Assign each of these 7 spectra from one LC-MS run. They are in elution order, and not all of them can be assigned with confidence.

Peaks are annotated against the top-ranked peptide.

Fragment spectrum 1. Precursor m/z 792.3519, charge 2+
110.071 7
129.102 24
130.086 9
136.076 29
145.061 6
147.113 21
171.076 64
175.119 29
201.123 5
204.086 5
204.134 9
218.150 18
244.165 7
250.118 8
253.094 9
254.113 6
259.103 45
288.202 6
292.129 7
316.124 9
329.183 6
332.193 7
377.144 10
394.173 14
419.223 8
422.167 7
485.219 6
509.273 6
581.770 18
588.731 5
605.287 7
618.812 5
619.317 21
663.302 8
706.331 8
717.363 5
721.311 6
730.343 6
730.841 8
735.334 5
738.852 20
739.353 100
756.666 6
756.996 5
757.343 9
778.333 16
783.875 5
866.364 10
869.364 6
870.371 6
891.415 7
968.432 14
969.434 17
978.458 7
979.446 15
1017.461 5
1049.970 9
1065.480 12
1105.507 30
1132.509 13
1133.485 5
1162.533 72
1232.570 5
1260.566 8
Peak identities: 175.119 y1, 778.333 y6, 891.415 y7, 1065.480 y9, 1162.533 y10, 581.770 y10++, 663.302 y11++, 145.061 b2, 259.103 b3, 422.167 b4, 394.173 a4, 136.076 imm Y
Best candidate: SGNYPSSLSNE(+57.02)TDR, probability 40%; SGNYPSSLSNETD(+57.02)R, probability 30%
The site of the modification is ambiguous.
Observed mass: 1582.689 Da

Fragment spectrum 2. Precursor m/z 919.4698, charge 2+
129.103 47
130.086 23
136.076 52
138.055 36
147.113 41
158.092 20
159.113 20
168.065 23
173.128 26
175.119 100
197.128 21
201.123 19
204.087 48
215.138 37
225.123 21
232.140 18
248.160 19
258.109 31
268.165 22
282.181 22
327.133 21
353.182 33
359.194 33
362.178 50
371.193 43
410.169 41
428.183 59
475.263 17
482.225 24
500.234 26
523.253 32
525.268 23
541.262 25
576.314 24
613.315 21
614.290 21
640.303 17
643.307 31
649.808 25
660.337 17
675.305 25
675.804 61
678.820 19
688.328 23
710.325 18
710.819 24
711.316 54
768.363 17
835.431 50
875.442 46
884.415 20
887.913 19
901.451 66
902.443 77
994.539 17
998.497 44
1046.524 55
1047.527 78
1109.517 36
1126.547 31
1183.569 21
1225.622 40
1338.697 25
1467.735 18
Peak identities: 147.113 y1, 359.194 y3, 835.431 y7, 998.497 y8, 1126.547 y9, 1225.622 y10, 1338.697 y11, 1467.735 y12, 371.193 b3, 500.234 b4, 613.315 b5, 129.103 y1-H2O, 130.086 y1-NH3, 1109.517 y9-NH3, 225.123 b2-H2O, 353.182 b3-H2O, 482.225 b4-H2O, 215.138 a2, 136.076 imm Y
Best candidate: ELQELVQYPVE(+14.02)HPDK, probability 85%
PTMs: methylation on E11
Calculated monoisotopic mass: 1836.9258 Da
Mass error: -0.4 ppm
Matched intensity: 31%
Observed mass: 1836.925 Da

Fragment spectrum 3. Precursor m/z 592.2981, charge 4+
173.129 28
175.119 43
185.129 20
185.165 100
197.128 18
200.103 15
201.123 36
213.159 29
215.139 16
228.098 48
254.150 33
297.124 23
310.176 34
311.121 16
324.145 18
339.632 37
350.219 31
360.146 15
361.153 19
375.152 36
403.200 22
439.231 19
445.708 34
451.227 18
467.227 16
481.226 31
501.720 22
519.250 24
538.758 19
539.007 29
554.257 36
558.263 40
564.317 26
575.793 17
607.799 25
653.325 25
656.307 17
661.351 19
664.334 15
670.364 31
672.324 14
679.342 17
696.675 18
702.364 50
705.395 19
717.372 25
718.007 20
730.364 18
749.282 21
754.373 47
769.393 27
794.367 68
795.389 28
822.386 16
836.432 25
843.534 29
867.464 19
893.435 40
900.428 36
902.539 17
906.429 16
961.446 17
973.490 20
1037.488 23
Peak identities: 310.176 y2, 656.307 y5, 769.393 y6, 900.428 y7, 1037.488 y8, 519.250 y8++, 575.793 y9++, 702.364 y12++, 672.324 y17+++, 718.007 y18+++, 538.758 y18++++, 213.159 b2, 350.219 b3, 445.708 b7++, 961.446 b8, 481.226 b8++, 558.263 b10++, 607.799 b11++, 664.334 b12++, 705.395 y6-CH4SO, 836.432 y7-CH4SO, 973.490 y8-CH4SO, 670.364 y12-CH4SO++, 906.429 y16-NH3++, 185.165 a2, 254.150 PGV internal, 539.007 y18++++ isotope
Best candidate: LVHWC(+57.02)HGAPGVIHMLM(+15.99)QAYK picked at isotope +2, probability 99%
PTMs: carbamidomethylation on C5 and oxidation on M16
Calculated monoisotopic mass: 2363.1490 Da
Matched intensity: 45%
Observed mass: 2365.163 Da (M+2 peak)

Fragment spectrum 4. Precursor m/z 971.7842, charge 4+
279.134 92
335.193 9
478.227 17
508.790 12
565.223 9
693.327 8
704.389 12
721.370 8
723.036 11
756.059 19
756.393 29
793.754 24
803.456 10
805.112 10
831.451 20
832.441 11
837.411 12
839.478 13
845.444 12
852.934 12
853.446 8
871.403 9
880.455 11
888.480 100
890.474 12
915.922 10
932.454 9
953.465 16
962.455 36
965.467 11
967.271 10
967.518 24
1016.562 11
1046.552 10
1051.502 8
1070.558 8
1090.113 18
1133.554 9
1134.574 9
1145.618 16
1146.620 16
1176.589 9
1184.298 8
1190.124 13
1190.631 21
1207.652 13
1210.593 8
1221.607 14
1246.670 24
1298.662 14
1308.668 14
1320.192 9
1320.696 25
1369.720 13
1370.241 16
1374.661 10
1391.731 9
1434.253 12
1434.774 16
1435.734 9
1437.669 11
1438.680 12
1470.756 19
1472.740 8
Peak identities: 335.193 y3, 888.480 y9, 1016.562 y10, 508.790 y10++, 1145.618 y11, 1090.113 y20++, 805.112 y22+++, 839.478 b7, 1470.756 b13, 852.934 b15++, 723.036 b19+++, 756.059 b20+++, 1190.124 b21++, 793.754 b21+++, 1246.670 b22++, 831.451 b22+++, 1320.192 b23++, 1369.720 b24++, 1434.253 b25++, 967.271 precursor-NH3++++, 756.393 b20+++ isotope, 967.518 precursor-NH3++++ isotope, 1146.620 y11 isotope, 1190.631 b21++ isotope, 1320.696 b23++ isotope
Best candidate: RNDIQIVSLQSSEPHPHLDVLLFVEKPGSAQISTK picked at isotope +1, probability 90%
PTMs: none
Calculated monoisotopic mass: 3882.0640 Da
Matched intensity: 48%
Observed mass: 3883.108 Da (M+1 peak)

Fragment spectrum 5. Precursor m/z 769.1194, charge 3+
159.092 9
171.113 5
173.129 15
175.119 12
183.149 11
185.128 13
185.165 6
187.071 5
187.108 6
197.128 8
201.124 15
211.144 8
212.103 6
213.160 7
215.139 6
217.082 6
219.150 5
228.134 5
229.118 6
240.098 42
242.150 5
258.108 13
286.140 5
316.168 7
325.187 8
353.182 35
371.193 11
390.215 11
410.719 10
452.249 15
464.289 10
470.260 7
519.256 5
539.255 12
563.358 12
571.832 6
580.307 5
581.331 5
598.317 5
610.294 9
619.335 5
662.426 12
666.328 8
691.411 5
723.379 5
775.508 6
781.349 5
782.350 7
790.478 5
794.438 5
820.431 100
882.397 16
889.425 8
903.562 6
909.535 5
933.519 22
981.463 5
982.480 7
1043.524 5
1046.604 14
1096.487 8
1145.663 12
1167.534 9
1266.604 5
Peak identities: 175.119 y1, 539.255 y5, 610.294 y6, 723.379 y7, 820.431 y8, 410.719 y8++, 933.519 y9, 1046.604 y10, 1145.663 y11, 258.108 b2, 371.193 b3, 470.260 b4, 598.317 b5, 794.438 b7, 909.535 y18-H2O++, 240.098 b2-H2O, 353.182 b3-H2O, 452.249 b4-H2O, 580.307 b5-H2O, 183.149 PL-CO internal, 185.128 LA internal, 185.165 LV-CO internal, 197.128 PV internal, 211.144 PL internal, 213.160 LV internal, 228.134 VQ internal, 242.150 QL internal, 325.187 VQP internal, 464.289 PVGPL internal, 563.358 PVGPLV internal
Best candidate: (+42.01)-SQLVQPVGPLVVLLPLAGGYSR, probability 85%
PTMs: acetylation on the N-terminus
Calculated monoisotopic mass: 2304.3206 Da
Mass error: +6.9 ppm
Matched intensity: 64%
Observed mass: 2304.336 Da

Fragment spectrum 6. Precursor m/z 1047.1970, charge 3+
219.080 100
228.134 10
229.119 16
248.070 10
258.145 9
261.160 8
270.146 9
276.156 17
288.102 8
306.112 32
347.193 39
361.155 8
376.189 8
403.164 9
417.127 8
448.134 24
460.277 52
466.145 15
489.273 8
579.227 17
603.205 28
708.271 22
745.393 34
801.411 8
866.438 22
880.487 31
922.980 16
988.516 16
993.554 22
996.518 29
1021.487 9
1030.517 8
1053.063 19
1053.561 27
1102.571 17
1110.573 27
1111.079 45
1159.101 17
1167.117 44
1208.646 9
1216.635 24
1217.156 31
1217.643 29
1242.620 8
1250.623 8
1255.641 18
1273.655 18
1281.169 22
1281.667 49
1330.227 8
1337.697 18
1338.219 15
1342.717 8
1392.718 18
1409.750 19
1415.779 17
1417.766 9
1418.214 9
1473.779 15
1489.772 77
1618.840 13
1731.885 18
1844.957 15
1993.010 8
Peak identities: 276.156 y2, 347.193 y3, 460.277 y4, 880.487 y8, 993.554 y9, 1392.718 y12, 1489.772 y13, 745.393 y13++, 1731.885 y15, 866.438 y15++, 1844.957 y16, 922.980 y16++, 996.518 y17++, 1053.063 y18++, 1110.573 y19++, 1167.117 y20++, 1281.169 y22++, 219.080 b2, 306.112 b3, 466.145 b4, 579.227 b5, 708.271 b6, 258.145 y2-H2O, 288.102 b3-H2O, 448.134 b4-H2O, 228.134 LN internal, 229.119 EV internal, 248.070 SC(+57.02) internal, 261.160 LF internal, 361.155 SC(+57.02)L internal, 376.189 DLF internal, 403.164 C(+57.02)LE internal, 489.273 LDLF internal, 1053.561 y18++ isotope, 1111.079 y19++ isotope, 1281.667 y22++ isotope
Best candidate: M(+15.99)ASC(+57.02)LEVLDLFLNQPHM(+31.99)VLSSFVLAEK, probability 85%
PTMs: oxidation on M1, carbamidomethylation on C4 and dioxidation on M17
Calculated monoisotopic mass: 3138.5440 Da
Mass error: +8.0 ppm
Matched intensity: 70%
Observed mass: 3138.569 Da

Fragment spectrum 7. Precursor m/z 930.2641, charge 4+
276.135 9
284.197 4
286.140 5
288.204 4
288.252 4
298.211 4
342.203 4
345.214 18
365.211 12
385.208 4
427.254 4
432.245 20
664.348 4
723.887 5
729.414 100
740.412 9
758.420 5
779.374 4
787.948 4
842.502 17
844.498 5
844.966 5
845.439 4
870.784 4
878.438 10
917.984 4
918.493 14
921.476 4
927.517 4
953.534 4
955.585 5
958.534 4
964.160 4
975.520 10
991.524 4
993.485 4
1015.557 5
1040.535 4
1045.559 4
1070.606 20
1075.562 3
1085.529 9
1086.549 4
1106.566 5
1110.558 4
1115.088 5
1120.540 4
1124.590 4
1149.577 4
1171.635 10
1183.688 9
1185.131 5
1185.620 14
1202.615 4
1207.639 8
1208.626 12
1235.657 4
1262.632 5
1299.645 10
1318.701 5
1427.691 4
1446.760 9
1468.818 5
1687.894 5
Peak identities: 345.214 y3, 432.245 y4, 729.414 y7, 365.211 y7++, 842.502 y8, 955.585 y9, 1070.606 y10, 1183.688 y11, 1468.818 y14, 1015.557 y19++, 298.211 b3, 427.254 b4, 1171.635 b11, 1318.701 b12, 1446.760 b13, 723.887 b13++, 1687.894 b15, 917.984 b16++, 1075.562 b19++, 1040.535 b10-H2O, 1202.615 b22-NH3++, 276.135 FQ internal, 286.140 GDL internal, 342.203 DLL internal, 385.208 VGDL internal, 918.493 b16++ isotope
Best candidate: AILEGTKPM(+15.99)TLFQIQFLN(+0.98)SVGDLLDLIPSLSPTK picked at isotope +1, probability 75%; AILEGTKPM(+15.99)TLFQIQFLNSVGDLLDLIPSLSPTK picked at isotope +2, probability 10%
Either deamidation, or the instrument picked a heavier isotope.
Observed mass: 3717.027 Da (M+1 peak)

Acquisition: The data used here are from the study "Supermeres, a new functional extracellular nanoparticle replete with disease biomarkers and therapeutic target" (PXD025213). In terms of species, the sample is from Homo sapiens. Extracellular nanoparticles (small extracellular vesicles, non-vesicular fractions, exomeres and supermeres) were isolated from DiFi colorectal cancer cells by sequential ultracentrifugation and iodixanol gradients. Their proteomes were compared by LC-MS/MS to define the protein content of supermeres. Ultracentrifugation and iodixanol gradient isolation, RIPA lysis, SDS-PAGE gel run-in, in-gel trypsin digestion, C18 nanoLC 180 min gradient, Q Exactive Plus data-dependent MS/MS. Digestion enzyme: trypsin. Instrument and fragmentation method: Q Exactive Plus, HCD.